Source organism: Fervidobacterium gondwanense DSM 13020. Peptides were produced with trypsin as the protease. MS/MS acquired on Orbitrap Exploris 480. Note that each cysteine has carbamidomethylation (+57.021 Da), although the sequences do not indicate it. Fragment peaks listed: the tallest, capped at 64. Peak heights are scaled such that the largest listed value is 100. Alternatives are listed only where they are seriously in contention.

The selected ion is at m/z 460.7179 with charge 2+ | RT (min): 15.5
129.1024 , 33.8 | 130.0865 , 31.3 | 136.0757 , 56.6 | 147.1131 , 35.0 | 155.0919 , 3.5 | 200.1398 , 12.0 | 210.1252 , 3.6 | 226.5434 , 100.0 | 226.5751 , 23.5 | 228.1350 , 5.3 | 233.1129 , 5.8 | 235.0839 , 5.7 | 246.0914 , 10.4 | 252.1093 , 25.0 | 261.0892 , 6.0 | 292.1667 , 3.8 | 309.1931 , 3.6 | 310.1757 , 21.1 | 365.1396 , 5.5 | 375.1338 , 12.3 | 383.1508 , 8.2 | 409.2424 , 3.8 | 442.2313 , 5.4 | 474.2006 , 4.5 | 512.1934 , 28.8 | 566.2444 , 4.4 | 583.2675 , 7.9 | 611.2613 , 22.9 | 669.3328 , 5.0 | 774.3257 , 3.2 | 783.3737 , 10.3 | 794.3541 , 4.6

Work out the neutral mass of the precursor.
The calculation (m/z − 1.00728) × 2 returns 919.421 Da.

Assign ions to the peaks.
136.0757 is immonium Y; 147.1131 is y1; 129.1024 is y1-18; 130.0865 is y1-17; 512.1934 is b4; 252.1093 is b2; 611.2613 is b5; 310.1757 is y2; 375.1338 is internal NME; 246.0914 is internal NM; 783.3737 is y6; 383.1508 is b3; 583.2675 is a5; 261.0892 is internal ME; 235.0839 is b2-17; 365.1396 is b3-18; 669.3328 is y5; 474.2006 is internal NMEV; 292.1667 is y2-18; 409.2424 is y3; 774.3257 is b6

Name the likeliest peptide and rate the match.
HNMEVYK
P(correct): 99%

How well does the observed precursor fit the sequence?
theoretical_mz=460.7184; error=-1.0 ppm.

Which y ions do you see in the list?
y1, y2, y3, y5 and y6.

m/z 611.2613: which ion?
The ion at m/z 611.2613 is b5, corresponding to the first 5 residues (HNMEV), charge 1+.

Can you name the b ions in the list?
b2, b3, b4, b5 and b6.